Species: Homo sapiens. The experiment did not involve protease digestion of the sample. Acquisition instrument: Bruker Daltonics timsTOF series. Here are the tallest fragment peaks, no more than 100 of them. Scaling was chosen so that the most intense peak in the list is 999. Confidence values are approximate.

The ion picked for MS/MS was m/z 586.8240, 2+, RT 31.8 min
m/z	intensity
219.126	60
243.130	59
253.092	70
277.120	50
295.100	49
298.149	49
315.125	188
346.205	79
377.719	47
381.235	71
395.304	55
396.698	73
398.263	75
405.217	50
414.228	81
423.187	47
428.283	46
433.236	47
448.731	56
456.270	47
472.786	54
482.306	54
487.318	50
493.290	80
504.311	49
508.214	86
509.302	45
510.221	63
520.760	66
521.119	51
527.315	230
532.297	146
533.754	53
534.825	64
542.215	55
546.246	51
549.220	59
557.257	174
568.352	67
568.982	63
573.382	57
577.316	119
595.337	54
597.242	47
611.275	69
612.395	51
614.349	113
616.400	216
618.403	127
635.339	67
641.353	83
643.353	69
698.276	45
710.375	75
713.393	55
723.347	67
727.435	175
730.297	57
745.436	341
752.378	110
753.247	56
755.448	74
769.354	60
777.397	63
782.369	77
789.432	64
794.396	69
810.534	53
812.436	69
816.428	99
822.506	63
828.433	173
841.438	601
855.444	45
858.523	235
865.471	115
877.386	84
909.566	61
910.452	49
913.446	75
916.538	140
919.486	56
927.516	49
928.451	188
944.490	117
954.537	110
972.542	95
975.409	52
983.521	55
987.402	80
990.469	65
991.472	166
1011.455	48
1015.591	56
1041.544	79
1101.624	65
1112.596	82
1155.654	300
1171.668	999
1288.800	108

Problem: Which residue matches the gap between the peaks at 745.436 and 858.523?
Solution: The spacing comes out at 113.087. That corresponds to leucine or isoleucine (L/I), residue mass 113.084.

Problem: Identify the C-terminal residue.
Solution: Leucine or isoleucine, L/I.

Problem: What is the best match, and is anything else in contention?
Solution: AENLEGKVISL
Match probability: 0.99
Other candidates: none close

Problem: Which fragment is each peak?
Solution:
- y2+, 219.13
- y6+, 616.40
- y7+, 745.44
- y8+, 858.52
- y9+, 972.54
- y10+, 1101.62
- b3+, 315.13
- b5+, 557.26
- b8+, 841.44
- b9+, 954.54
- b10+, 1041.54
- y7-H2O+, 727.44
- b6-NH3+, 597.24
- internal EGKV, 414.23
- internal KVIS, 428.28

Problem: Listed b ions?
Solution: b3, b5, b8, b9 and b10.